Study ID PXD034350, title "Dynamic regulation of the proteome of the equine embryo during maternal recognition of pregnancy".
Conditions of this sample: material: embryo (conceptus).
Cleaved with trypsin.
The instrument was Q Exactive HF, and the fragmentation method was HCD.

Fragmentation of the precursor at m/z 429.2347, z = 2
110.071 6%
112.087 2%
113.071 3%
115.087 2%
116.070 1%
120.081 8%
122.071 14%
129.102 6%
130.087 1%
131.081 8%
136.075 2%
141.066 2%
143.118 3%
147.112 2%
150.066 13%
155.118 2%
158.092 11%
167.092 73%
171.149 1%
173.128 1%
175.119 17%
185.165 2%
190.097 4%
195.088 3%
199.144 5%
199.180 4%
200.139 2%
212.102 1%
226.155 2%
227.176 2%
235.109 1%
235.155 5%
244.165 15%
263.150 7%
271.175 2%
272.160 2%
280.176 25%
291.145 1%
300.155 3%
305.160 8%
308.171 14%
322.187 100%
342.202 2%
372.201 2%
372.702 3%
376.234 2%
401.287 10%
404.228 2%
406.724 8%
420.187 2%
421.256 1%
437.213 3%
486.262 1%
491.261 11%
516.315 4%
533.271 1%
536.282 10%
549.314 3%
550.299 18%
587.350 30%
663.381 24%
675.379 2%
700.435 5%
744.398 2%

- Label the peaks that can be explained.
  175.119 [y_1]; 322.187 [y_2]; 437.213 [y_3]; 550.299 [y_4]; 663.381 [y_5]; 195.088 [b_2]; 308.171 [b_3]; 421.256 [b_4]; 536.282 [b_5]; 158.092 [y_1-NH3]; 305.160 [y_2-NH3]; 420.187 [y_3-NH3]; 533.271 [y_4-NH3]; 167.092 [a_2]; 280.176 [a_3]; 199.180 [int. LL-CO]; 227.176 [int. LL]; 342.202 [int. LLD]; 110.071 [imm. H]; 112.087 [imm. R-NH3]; 120.081 [imm. F]

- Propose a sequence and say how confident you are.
  #1 GHLLDFR	near certain, 98%